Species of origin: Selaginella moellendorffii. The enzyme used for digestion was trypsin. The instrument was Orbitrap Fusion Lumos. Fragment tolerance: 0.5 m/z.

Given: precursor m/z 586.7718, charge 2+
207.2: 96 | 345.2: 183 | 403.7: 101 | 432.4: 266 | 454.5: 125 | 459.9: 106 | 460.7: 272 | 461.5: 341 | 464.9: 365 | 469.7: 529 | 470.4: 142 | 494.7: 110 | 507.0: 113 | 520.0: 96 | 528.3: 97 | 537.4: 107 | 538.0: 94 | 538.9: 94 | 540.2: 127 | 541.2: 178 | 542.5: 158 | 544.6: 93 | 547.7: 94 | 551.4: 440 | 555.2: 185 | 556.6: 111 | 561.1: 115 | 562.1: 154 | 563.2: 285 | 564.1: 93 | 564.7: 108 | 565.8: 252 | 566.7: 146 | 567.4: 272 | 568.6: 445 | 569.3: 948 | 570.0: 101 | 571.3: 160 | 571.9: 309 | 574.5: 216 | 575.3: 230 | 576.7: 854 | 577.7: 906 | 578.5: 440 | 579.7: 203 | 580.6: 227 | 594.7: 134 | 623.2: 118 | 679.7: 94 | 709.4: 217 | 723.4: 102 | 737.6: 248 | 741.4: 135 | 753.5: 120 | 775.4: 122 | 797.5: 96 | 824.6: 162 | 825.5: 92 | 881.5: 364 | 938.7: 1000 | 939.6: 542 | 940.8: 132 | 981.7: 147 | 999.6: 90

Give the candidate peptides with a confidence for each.
AYGGSM[+15.9949]SASAVR, probability 99%

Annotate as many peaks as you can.
938.7 (y10); 577.7 (p-H2O++); 939.6 (y10 isotope); 469.7 (y10++); 551.4 (y11++); 881.5 (y9); 432.4 (y4); 737.6 (y7); 824.6 (y8); 741.4 (b8); 723.4 (b8-H2O); 207.2 (a2); 825.5 (y8 isotope)

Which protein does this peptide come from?
Ribosomal protein L34 (SELMODRAFT_113433, D8SC41), residues 77 to 88.

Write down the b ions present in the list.
b8.

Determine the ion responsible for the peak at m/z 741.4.
At m/z 741.4: b8, corresponding to the first 8 residues (AYGGSMSA), charge 1+.

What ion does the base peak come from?
The annotation at m/z 938.7 is y10, which stands for the last 10 residues (GGSMSASAVR), charge 1+.